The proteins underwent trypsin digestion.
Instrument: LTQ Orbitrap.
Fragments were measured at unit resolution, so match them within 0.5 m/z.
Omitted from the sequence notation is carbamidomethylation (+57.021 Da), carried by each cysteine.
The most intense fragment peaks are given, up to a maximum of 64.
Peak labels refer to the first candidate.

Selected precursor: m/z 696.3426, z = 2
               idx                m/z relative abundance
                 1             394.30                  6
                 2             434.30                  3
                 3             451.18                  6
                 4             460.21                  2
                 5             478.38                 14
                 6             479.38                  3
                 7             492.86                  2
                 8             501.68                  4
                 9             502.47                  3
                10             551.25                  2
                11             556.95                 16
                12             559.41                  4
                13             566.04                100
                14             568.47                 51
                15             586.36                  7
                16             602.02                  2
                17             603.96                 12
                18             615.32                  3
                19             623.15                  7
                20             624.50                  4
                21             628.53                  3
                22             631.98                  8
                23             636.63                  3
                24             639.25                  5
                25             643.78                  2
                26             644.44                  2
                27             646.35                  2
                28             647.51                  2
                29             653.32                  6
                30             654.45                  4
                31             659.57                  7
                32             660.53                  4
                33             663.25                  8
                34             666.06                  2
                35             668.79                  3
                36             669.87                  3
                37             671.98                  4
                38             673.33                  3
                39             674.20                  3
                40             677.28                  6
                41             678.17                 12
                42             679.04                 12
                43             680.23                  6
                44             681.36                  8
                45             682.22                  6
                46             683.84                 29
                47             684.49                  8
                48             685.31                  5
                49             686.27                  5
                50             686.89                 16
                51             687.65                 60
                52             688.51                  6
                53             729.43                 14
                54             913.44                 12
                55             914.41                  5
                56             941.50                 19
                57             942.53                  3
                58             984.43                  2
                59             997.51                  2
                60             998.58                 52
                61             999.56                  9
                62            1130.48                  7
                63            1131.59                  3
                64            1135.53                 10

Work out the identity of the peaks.
628.53 y6, 729.43 y7 +T, 941.50 y9 +PD, 998.58 y10 +G, 1135.53 y11 +H, 568.47 y11 2+, 603.96 y12 2+ +A, 394.30 b4, 451.18 b5 +G, 663.25 b7 +PD, 434.30 b5-NH3, 646.35 b7-NH3, 687.65 parent-H2O 2+, 942.53 y9 isotope, 999.56 y10 isotope

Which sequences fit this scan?
NAAHGPDTFASAAR[+6.0201] - almost certain, 99%

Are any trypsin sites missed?
Missed sites: 0.

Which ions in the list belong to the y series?
y6, y7, y9, y10, y11 and y12.